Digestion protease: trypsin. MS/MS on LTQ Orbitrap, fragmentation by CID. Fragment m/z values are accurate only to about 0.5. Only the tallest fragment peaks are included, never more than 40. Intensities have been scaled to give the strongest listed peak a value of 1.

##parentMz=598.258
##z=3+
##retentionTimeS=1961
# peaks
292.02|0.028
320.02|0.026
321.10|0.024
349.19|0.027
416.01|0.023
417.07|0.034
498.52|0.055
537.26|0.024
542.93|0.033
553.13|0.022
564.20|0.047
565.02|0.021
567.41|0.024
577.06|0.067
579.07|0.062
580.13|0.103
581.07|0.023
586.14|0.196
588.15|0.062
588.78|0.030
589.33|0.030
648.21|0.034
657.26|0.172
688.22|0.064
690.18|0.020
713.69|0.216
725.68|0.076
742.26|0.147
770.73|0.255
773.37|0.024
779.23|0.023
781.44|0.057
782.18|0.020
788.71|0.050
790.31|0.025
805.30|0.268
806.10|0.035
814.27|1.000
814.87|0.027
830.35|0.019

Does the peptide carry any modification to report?
No modification to report.

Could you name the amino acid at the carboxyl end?
Phenylalanine, symbol F.

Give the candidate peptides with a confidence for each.
KHQWDEGDMADLGGSF
Match confidence: 99%
Other candidates: n/a

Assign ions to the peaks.
349.19: y4-H2O | 564.20: b9²⁺ | 580.13: b4 | 581.07: b4+i | 657.26: b11²⁺ | 713.69: b12²⁺ | 742.26: b13²⁺ | 770.73: b14²⁺ | 805.30: b15-H2O²⁺ | 814.27: b15²⁺

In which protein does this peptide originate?
Transcriptional regulator GfcR (gfcR, Q9HS16, Halobacterium salinarum), residues 124 to 139.

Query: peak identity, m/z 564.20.
What appears at m/z 564.20 is b9²⁺, namely the first 9 residues (KHQWDEGDM), charge 2+.